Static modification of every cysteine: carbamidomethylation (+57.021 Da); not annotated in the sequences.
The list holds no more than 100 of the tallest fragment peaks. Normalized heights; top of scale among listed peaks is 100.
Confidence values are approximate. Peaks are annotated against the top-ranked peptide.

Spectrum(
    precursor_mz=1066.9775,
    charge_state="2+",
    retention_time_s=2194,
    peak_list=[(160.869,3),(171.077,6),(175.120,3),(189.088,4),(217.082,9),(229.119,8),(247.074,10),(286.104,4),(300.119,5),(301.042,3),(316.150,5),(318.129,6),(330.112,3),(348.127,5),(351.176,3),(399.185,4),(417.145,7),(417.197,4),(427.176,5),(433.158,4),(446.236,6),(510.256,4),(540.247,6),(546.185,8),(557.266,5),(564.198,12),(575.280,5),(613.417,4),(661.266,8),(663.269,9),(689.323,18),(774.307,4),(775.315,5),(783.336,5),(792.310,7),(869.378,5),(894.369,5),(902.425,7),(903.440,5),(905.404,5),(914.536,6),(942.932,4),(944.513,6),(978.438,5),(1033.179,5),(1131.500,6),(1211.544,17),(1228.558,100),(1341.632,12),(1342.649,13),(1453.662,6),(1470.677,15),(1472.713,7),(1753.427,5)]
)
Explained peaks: 446.236 y4; 575.280 y5 +E; 689.323 y6 +N; 902.425 y8 +NV; 1131.500 y10 +ND; 1228.558 y11 +P; 1341.632 y12 +L; 1470.677 y13 +E; 247.074 b2 +MD; 348.127 b3 +T; 564.198 b5 +SE; 663.269 b6 +V; 792.310 b7 +E; 905.404 b8 +L; 557.266 y5-H2O; 1211.544 y11-NH3; 1453.662 y13-NH3; 330.112 b3-H2O; 417.145 b4-H2O; 546.185 b5-H2O; 774.307 b7-H2O; 171.077 int(TS-H2O); 189.088 int(TS); 217.082 int(DT); 229.119 int(EV); 300.119 int(TSE-H2O); 316.150 int(SEV); 318.129 int(TSE); 417.197 int(TSEV); 433.158 int(DTSE)
What it could be:
  MDTSEVELPNDNVNEQGNK (confidence 99%)
Modified residues: none; Elemental formula: C85H137N25O37S; Matched intensity: 72%; Bond coverage: 11 of 18; Order not fixed by the main ion series: M1-D2, S4-E5, N10-D11, N12-V13, Q16-K19

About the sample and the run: Protease: trypsin. Fragmentation mode: HCD.